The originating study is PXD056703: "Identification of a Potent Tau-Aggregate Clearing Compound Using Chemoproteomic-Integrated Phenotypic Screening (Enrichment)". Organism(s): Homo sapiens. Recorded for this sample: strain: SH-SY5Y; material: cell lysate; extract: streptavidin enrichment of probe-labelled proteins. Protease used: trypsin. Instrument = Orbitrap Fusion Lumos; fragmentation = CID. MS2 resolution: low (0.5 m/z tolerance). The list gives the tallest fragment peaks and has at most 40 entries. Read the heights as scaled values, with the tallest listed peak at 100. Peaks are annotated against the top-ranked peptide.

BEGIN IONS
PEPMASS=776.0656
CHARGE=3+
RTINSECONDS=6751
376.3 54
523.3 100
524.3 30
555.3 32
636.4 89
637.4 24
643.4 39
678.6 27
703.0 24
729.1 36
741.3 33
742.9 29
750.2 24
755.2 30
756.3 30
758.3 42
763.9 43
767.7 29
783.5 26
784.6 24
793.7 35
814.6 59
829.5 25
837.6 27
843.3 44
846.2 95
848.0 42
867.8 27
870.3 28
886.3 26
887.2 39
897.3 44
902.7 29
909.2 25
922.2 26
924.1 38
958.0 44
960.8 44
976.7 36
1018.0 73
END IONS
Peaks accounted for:
mz,ion
376.3,y(1)+ +K[TMT6plex]
523.3,y(2)+ +M[Oxidation]
636.4,y(3)+ +L
783.5,y(4)+ +F
678.6,y(10)++
729.1,y(11)++ +T
793.7,y(12)++ +E
843.3,y(13)++ +V
886.3,y(14)++ +S
922.2,y(15)++ +A
555.3,b(6)+
741.3,b(8)+ +SV
870.3,b(9)+ +E
846.2,b(17)++
902.7,b(18)++ +L
524.3,y(2)+ isotope
637.4,y(3)+ isotope
Top candidate: NGQLAASVETAGDSELFLM[Oxidation]K[TMT6plex]
Confidence: 99%
Modifications: oxidation on M19 and a TMT 6/10/11-plex tag on K20 | Molecular formula: C97[13C]4H165N24[15N]O35S | Intensity explained: 47% | Backbone bonds with an ion: 10 of 19 | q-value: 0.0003 | Protein: Fascin (FSCN1, Q16658) | Neutral mass: 2325.175 Da | Stretches of unproven order: N1-A5, A11-L16